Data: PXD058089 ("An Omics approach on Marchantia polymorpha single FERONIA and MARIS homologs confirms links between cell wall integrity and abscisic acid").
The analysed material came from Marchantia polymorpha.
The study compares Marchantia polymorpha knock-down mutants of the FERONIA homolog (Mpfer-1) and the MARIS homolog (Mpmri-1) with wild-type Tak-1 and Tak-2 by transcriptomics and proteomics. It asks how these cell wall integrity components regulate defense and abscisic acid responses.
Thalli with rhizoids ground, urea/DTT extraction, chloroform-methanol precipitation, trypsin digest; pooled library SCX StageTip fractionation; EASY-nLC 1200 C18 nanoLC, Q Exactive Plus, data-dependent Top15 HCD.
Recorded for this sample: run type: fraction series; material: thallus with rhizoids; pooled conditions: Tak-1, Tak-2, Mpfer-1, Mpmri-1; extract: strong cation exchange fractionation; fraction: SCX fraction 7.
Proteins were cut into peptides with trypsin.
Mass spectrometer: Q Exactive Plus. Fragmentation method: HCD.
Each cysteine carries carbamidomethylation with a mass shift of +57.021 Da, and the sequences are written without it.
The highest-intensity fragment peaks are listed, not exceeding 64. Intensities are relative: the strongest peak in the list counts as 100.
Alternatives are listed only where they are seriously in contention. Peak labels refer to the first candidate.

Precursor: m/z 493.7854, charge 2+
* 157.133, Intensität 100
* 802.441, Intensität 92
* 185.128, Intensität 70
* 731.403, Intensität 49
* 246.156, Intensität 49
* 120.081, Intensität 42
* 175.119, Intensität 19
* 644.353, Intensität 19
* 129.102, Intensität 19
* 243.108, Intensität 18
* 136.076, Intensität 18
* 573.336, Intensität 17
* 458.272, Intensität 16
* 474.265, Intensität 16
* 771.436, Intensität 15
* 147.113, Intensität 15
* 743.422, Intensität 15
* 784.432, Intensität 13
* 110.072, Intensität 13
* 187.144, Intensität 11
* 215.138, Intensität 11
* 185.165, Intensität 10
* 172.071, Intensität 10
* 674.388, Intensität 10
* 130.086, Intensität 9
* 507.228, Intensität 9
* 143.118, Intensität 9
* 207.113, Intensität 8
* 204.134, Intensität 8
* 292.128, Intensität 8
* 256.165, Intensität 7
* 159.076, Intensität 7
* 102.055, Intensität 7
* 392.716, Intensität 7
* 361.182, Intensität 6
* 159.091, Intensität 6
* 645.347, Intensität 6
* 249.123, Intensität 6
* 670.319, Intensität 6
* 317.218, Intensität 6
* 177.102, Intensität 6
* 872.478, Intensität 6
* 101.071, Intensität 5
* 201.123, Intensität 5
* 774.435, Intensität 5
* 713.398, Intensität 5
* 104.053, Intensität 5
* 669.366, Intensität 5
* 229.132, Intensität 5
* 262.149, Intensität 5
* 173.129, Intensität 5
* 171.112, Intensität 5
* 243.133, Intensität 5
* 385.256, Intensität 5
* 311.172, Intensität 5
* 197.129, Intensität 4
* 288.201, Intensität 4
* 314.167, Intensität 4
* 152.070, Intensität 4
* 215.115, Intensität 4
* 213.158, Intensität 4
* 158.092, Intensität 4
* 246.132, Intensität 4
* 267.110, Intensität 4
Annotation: 175.119 (y1), 246.156 (y2), 361.182 (y3), 474.265 (y4), 573.336 (y5), 674.388 (y6), 731.403 (y7), 802.441 (y8), 185.128 (b2), 256.165 (b3), 158.092 (y1-17), 229.132 (y2-17), 713.398 (y7-18), 784.432 (y8-18), 392.716 (y8-18^2), 157.133 (a2), 159.076 (int GT), 173.129 (int TV-28), 185.165 (int VL-28), 201.123 (int TV), 213.158 (int VL)
Putative peptide: ALAGTVLDAR - confident, 99%
Elemental formula: C42H75N13O14; Calculated monoisotopic mass: 985.5556 Da; Mass error: +0.6 ppm; Matched intensity: 56%; Bonds covered: 8 of 9; Source protein: Uncharacterized protein (AXG93_412s1300, A0A176VPL9); Measured neutral mass: 985.556 Da; Order taken from the database: A1-L2
Looks chimeric with: NGAVWPSVR [z=2] - 172.071 (b2), 243.108 (b3), 458.272 (y4), 644.353 (y5), 743.422 (y6)